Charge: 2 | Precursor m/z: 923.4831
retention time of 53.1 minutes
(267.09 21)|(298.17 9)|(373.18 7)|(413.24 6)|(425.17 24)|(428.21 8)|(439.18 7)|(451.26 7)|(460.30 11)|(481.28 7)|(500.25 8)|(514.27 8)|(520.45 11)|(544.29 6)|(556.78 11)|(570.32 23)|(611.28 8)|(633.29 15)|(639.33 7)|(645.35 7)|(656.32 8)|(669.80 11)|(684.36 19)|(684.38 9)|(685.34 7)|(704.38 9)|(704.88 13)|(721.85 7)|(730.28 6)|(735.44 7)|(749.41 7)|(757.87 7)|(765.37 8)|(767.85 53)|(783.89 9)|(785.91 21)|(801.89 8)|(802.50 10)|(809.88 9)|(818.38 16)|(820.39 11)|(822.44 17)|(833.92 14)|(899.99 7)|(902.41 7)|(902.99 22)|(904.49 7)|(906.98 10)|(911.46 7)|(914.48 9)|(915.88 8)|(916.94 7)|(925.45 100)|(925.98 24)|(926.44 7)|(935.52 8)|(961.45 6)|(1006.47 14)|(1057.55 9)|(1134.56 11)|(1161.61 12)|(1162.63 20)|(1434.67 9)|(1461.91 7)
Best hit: QSQIIN[Deamidated]PELVGLYSQR
Probability correct: 30%
Other possibilities: QSQIINPELVGLYSQR selected as M+1 - 15%
Measured neutral mass: 1844.952 Da
Identified fragments, taking the likeliest candidate: 373.18 -> y3-NH3 | 570.32 -> b5 | 685.34 -> b6 | 765.37 -> b7-NH3 | 822.44 -> y7 | 914.48 -> prec-H2O 2+ | 935.52 -> y8 | 1161.61 -> y10

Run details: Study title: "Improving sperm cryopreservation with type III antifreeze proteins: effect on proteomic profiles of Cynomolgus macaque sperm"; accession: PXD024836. Sample conditions: organism: Macaca fascicularis; material: sperm. Enzyme: trypsin. MS/MS acquired on timsTOF Pro.